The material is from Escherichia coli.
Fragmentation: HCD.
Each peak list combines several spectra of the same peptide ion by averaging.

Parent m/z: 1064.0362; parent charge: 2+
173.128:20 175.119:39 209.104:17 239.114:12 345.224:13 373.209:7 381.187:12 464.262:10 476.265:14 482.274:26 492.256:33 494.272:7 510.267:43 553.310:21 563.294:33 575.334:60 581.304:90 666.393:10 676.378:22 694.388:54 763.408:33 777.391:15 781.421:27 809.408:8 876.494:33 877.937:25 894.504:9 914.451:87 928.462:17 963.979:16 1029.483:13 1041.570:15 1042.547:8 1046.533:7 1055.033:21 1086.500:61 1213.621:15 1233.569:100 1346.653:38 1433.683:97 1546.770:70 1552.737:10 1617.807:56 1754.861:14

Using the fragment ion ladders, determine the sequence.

Precursor at m/z 1064.0362 and 2+, hence neutral mass 2126.058 Da.

y series, reading in from the C-terminus, initial value water plus a proton (19.018):
y1 175.119: +156.101 = R
y3 345.224: +170.105 = a gap that could be A + V, or G + L/I
y4 476.265: +131.041 = M
y5 575.334: +99.069 = V
y7 777.391: +202.057 = a gap that could be D + S
y8 914.451: +137.060 = H
y9 1029.483: +115.032 = D
y10 1086.500: +57.017 = G
y11 1233.569: +147.069 = F
y12 1346.653: +113.084 = L/I
y13 1433.683: +87.030 = S
y14 1546.770: +113.087 = L/I
y15 1617.807: +71.037 = A
y16 1754.861: +137.054 = H
Last y -> MH+ (whole peptide): 372.20 = a gap, left open

b ladder from the N-terminus, baseline proton = 1.007:
b(n) 373.209: +372.202 = a gap, left open
b(n) 510.267: +137.058 = H
b(n) 581.304: +71.037 = A
b(n) 694.388: +113.084 = L/I
b(n) 781.421: +87.033 = S
b(n) 894.504: +113.083 = L/I
b(n) 1041.570: +147.066 = F
b(n) 1213.621: +172.051 = a gap that could be D + G
b(n) 1552.737: +339.116 = a gap, left open

Reading, N- to C-terminus: {372.202}HALSLFGDH{202.057}VM{170.105}R (unresolved stretches are given as masses). L is written for L/I.

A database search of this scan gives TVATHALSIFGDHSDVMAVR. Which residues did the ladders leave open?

The gap of 372.202 is TVAT, calculated 372.201.
The gap of 202.057 is SD, calculated 202.059.
The gap of 170.105 is AV, calculated 170.106.
The whole peptide comes to 2126.058 Da, against 2126.058 measured.

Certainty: confident
Fragment annotation: y1 +R (175.119) | y3 +AV (345.224) | y4 +M (476.265) | y5 +V (575.334) | y7 +SD (777.391) | y8 +H (914.451) | y9 +D (1029.483) | y10 +G (1086.500) | y11 +F (1233.569) | y12 +I (1346.653) | y13 +S (1433.683) | y14 +L (1546.770) | y15 +A (1617.807) | y15^2+ (809.408) | y16 +H (1754.861) | y16^2+ (877.937) | y17^2+ +T (928.462) | y18^2+ +A (963.979) | b4 (373.209) | b5 +H (510.267) | b6 +A (581.304) | b7 +L (694.388) | b8 +S (781.421) | b9 +I (894.504) | b10 +F (1041.570) | b12 +GD (1213.621) | b15 +HSD (1552.737) | b5-18 (492.256) | b6-18 (563.294) | b7-18 (676.378) | b8-18 (763.408) | b9-18 (876.494) | a2 (173.128) | a5 (482.274) | a6 (553.310) | a7 (666.393) | prec-18^2+ (1055.033) | internal HA (209.104) | internal TH (239.114) | internal ATHA (381.187)